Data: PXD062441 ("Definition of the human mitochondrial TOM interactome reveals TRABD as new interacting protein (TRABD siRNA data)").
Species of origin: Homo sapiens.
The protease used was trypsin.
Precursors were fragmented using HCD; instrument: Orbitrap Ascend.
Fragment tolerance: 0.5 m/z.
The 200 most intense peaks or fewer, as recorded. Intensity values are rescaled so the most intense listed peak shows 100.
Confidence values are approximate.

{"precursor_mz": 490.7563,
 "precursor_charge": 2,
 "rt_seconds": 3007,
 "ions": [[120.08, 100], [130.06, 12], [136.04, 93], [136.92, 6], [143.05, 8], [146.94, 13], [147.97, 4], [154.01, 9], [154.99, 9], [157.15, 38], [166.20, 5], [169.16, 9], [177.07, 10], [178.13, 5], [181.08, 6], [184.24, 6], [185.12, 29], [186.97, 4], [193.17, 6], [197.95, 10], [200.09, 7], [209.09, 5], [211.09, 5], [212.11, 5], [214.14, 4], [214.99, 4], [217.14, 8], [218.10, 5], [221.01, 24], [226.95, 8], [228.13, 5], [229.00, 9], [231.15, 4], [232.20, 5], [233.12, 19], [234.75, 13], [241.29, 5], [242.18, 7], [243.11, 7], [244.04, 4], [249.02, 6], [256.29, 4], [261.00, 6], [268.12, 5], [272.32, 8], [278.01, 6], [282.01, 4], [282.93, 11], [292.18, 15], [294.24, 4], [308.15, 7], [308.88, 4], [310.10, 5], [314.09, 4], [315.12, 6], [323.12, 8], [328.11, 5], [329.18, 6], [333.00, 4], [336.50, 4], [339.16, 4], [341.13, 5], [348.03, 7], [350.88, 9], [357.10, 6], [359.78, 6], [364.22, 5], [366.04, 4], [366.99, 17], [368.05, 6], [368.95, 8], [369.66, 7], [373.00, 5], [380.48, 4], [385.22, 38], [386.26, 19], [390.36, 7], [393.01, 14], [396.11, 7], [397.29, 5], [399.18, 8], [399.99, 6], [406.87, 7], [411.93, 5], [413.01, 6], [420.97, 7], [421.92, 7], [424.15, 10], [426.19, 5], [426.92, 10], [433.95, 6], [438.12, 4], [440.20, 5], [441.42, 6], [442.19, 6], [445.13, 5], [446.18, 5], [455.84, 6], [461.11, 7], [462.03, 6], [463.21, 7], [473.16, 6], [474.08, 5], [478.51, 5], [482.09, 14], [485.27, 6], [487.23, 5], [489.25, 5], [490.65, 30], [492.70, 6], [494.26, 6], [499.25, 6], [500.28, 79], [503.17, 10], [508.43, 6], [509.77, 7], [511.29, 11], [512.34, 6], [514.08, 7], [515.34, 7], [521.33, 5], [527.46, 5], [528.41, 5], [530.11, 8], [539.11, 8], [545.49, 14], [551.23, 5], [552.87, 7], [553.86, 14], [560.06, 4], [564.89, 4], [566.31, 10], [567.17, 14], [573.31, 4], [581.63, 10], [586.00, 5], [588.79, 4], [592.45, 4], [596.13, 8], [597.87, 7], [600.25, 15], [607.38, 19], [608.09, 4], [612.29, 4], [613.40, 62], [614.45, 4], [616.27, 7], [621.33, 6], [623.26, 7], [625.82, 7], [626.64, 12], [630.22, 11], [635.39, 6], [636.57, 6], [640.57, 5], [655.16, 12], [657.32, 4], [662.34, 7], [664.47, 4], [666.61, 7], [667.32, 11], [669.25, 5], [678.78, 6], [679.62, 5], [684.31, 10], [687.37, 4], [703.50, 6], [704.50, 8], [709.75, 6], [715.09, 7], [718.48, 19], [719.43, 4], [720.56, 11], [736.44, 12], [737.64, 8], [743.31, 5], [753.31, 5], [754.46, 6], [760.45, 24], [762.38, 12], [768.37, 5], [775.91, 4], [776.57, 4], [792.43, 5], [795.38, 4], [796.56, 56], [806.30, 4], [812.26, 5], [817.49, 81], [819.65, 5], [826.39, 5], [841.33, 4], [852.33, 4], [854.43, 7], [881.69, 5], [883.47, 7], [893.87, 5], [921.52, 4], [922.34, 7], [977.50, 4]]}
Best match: YGFIDLSR(+10)
Confidence: 99%
Calculated monoisotopic mass: 979.5003 Da; Intensity explained: 26%; Bond coverage: 7 of 7; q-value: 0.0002; Protein match: Dipeptidyl peptidase 9 (DPP9, Q86TI2); Location: 716-723; Protein's organism: Homo sapiens; Measured neutral mass: 979.498 Da; Order not fixed by the main ion series: none
Annotation: [(120.08, "Imm-F"), (185.12, "y1+"), (221.01, "b2+"), (272.32, "y2+"), (385.22, "y3+"), (463.21, "b4-H2O+"), (500.28, "y4+"), (613.40, "y5+"), (614.45, "y5+ isotope"), (760.45, "y6+"), (796.56, "b7+"), (817.49, "y7+")]